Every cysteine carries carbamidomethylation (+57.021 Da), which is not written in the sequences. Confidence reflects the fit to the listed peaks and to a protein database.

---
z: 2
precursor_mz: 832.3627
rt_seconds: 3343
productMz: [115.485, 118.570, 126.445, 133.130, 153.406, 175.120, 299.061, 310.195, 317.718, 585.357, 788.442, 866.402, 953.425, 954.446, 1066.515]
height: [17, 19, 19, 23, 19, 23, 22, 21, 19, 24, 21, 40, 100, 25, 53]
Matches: {"NACDHLSGFNVCNR": "90%"}
Theoretical neutral mass: 1662.6991 Da
Mass error: +7.1 ppm
Intensity explained: 49%
Cleavages seen: 4 of 13
Protein's organism: Homo sapiens
Neutral mass: 1662.711 Da
Order taken from the database: N1-H5, G8-N13
Annotated peaks:
953.425 → y8
1066.515 → y9
866.402 → y7
175.120 → y1

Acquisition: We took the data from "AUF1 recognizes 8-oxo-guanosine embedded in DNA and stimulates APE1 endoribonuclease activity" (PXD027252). The sample derives from Homo sapiens. Cleaved with trypsin. These are HCD spectra acquired on Q Exactive.